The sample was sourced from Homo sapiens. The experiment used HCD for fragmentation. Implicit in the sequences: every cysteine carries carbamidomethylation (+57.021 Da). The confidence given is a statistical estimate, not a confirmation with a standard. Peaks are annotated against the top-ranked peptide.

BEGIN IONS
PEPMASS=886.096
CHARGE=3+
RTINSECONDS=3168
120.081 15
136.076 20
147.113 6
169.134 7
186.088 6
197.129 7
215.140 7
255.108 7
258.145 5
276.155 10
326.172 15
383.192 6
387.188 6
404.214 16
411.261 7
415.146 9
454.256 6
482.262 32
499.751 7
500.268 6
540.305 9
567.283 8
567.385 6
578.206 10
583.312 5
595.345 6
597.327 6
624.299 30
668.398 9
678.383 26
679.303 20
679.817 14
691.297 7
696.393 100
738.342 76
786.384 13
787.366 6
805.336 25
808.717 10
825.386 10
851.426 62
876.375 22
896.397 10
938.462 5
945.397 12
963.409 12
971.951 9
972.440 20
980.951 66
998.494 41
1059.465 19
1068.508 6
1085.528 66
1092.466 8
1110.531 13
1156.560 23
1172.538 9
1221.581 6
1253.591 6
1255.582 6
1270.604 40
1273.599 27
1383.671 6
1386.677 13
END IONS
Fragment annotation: 147.113 -> y1+ | 276.155 -> y2+ | 404.214 -> y3+ | 567.283 -> y4+ | 624.299 -> y5+ | 738.342 -> y6+ | 851.426 -> y7+ | 998.494 -> y8+ | 499.751 -> y8++ | 1085.528 -> y9+ | 1156.560 -> y10+ | 1270.604 -> y11+ | 980.951 -> y17++ | 1221.581 -> y22++ | 215.140 -> b2+ | 411.261 -> b4+ | 540.305 -> b5+ | 597.327 -> b6+ | 696.393 -> b7+ | 1110.531 -> b11+ | 1273.599 -> b12+ | 1386.677 -> b13+ | 258.145 -> y2-H2O+ | 387.188 -> y3-NH3+ | 1068.508 -> y9-NH3+ | 1253.591 -> y11-NH3+ | 971.951 -> y17-H2O++ | 972.440 -> y17-NH3++ | 197.129 -> b2-H2O+ | 678.383 -> b7-H2O+ | 1255.582 -> b12-H2O+ | 668.398 -> a7+ | 186.088 -> int(NA) | 326.172 -> int(PVE) | 383.192 -> int(PVEG) | 415.146 -> int(PDSD) | 482.262 -> int(PVEGV) | 578.206 -> int(PDSDY) | 691.297 -> int(PDSDYI) | 120.081 -> immonium F | 136.076 -> immonium Y
Putative IDs:
- LTPVEGVPDSDYINASFINGYQEK (99%)
Modified residues: none; Molecular formula: C119H178N28O41; Monoisotopic mass: 2655.2704 Da; Bonds covered: 18 of 23; From protein: Receptor-type tyrosine-protein phosphatase alpha (PTPRA, P18433); Position in protein: 284-307; Species: Homo sapiens; Residues the ladder does not order: L1-T2, P3-V4, P8-D11